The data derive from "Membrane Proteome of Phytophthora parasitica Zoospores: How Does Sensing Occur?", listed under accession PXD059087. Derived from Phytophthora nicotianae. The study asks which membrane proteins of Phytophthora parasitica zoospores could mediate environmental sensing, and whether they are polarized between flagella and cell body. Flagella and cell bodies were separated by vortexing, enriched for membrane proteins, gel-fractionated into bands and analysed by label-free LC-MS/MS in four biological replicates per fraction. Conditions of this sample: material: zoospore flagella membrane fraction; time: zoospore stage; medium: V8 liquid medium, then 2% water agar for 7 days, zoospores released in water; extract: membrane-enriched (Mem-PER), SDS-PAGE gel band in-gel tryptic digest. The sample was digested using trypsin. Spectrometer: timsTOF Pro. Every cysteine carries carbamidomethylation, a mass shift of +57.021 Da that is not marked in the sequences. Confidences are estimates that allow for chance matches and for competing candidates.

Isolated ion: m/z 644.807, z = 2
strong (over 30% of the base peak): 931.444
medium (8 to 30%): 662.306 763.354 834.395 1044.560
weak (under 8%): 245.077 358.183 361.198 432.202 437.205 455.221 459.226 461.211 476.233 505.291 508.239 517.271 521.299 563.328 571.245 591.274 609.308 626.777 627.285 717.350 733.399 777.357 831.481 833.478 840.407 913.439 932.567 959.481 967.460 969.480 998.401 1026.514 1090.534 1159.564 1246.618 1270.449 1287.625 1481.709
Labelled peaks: [(245.08, "b2"), (361.20, "y2"), (437.21, "b4-H2O"), (455.22, "b4"), (476.23, "y3"), (508.24, "b5-H2O"), (662.31, "y4"), (763.35, "y5"), (834.40, "y6"), (913.44, "y7-H2O"), (931.44, "y7"), (1026.51, "y8-H2O"), (1159.56, "y9")]
ID: EDLPATWDWR
Est. probability: 0.99
Alternatives: -
Molecular formula: C59H81N15O18
Calculated monoisotopic mass: 1287.5884 Da
Explained intensity: 70%
Backbone bonds with an ion: 8 of 9
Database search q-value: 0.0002
Termini: one end was not made by the enzyme
Stretches of unproven order: W9-R10